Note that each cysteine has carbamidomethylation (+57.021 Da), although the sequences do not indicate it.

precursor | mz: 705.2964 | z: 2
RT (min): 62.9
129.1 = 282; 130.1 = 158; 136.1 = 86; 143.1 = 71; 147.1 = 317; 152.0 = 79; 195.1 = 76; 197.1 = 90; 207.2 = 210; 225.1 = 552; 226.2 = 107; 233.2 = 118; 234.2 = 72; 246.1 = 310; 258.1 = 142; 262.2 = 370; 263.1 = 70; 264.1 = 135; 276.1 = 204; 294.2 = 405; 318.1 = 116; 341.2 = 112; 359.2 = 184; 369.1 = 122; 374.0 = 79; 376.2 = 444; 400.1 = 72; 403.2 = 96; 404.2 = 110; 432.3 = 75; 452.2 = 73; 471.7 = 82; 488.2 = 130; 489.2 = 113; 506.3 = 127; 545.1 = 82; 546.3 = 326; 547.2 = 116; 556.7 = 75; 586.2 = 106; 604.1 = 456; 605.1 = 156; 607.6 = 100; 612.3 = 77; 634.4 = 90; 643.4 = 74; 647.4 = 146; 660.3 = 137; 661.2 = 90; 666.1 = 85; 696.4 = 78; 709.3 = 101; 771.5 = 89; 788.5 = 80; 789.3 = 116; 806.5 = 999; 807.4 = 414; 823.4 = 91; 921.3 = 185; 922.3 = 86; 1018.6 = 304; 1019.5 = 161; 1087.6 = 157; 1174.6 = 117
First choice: HSS(ph)PDPYGINDK, secure, 98%
Elemental formula: C57H85N16O24P
Mass error: +8.7 ppm
Intensity explained: 65%
Bond coverage: 9 of 11
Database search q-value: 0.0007
Peak identities: 129.1 = y1-H2O, 136.1 = Y immonium, 147.1 = y1, 197.1 = a2, 207.2 = b2-H2O, 225.1 = b2, 262.2 = y2, 294.2 = b3-H3PO4, 359.2 = y3-NH3, 374.0 = b3-H2O, 376.2 = y3, 489.2 = b4 or y4, 506.3 = b5-H3PO4, 546.3 = y5, 547.2 = y5 iso1, 586.2 = b5-H2O, 604.1 = b5, 605.1 = b5 iso1, 696.4 = p-H2O^2, 709.3 = y6, 806.5 = y7, 807.4 = y7 iso1, 823.4 = b8-H3PO4, 921.3 = b8, 922.3 = b8 iso1, 1018.6 = y9, 1019.5 = y9 iso1, 1087.6 = y10-H3PO4, 1174.6 = y11-H3PO4

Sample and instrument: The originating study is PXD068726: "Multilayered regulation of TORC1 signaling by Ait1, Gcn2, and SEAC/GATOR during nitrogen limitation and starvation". The sample originates from Saccharomyces cerevisiae. The protein sample was treated with trypsin for digestion. Instrument for these spectra: Orbitrap Fusion Lumos. The fragment scans are low resolution (about ±0.5 m/z).